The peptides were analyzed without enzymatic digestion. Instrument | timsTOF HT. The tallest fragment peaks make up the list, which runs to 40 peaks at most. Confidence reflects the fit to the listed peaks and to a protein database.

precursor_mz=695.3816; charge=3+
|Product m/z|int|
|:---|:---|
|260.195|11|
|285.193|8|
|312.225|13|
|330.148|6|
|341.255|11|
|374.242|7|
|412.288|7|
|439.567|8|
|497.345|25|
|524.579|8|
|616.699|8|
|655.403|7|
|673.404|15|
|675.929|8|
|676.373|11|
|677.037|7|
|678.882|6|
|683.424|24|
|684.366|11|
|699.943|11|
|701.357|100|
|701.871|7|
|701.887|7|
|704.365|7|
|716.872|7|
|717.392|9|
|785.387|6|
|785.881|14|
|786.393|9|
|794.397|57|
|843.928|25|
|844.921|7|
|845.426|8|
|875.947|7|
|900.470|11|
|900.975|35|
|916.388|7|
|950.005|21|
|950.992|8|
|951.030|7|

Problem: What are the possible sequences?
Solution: GKVLVWPMEFSHWLNLK, probability 0.98

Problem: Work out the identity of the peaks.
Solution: 701.36 y11 2+; 794.40 y12 2+; 497.35 b5; 843.93 y13 2+; 683.42 b6; 950.01 y15 2+; 673.40 y5; 785.88 y12-NH3 2+; 341.26 internal KVL; 900.47 y14 2+; 676.37 y16 3+; 260.20 y2; 285.19 b3; 374.24 y3; 785.39 y12-H2O 2+